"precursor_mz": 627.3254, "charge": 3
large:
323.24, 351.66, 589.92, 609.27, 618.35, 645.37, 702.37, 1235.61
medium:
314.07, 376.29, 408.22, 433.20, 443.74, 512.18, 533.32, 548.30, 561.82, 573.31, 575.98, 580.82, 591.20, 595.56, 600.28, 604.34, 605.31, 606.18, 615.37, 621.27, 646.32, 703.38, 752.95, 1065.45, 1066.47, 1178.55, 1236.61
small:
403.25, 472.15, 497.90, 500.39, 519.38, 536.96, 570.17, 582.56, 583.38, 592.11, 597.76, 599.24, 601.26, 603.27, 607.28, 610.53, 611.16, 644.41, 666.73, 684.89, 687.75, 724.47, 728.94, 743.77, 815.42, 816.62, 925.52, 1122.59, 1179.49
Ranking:
- AHEGEIEDLALGPDGK[TMT6plex] 0.99
PTMs: a TMT 6/10/11-plex tag on K16
Elemental formula: C78[13C]4H131N20[15N]O29
Theoretical neutral mass: 1878.9526 Da
Precursor mass error: +0.9 ppm
Precursor neutral mass: 1878.954 Da
Residues whose order the peaks leave open: A1-D8
Assignments: 323.24 y(4)^2 | 351.66 y(5)^2 | 376.29 y(1) | 408.22 y(6)^2 | 433.20 y(2) | 443.74 y(7)^2 | 497.90 b(9)^2 | 500.39 y(8)^2 | 533.32 b(10)^2 | 548.30 y(3) | 580.82 b(11)-H2O^2 | 589.92 b(11)^2 | 609.27 b(12)-H2O^2 or a(6) | 618.35 b(12)^2 | 621.27 parent-H2O^3 | 645.37 y(4) | 646.32 y(4) isotope | 666.73 b(13)^2 | 702.37 y(5) | 703.38 y(5) isotope | 724.47 b(14)^2 | 743.77 y(12)^2 or b(15)-H2O^2 | 752.95 b(15)^2 | 815.42 y(6) | 816.62 y(6) isotope | 1065.45 b(10) | 1066.47 b(10) isotope | 1178.55 b(11) | 1179.49 b(11) isotope | 1235.61 b(12) | 1236.61 b(12) isotope

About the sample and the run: This sample is of Homo sapiens origin. The sample: strain: SH-SY5Y; material: cell lysate; extract: streptavidin enrichment of probe-labelled proteins. Digestion: trypsin. Recorded with CID fragmentation (instrument: Orbitrap Fusion Lumos). Expect fragment mass errors of up to 0.5 m/z.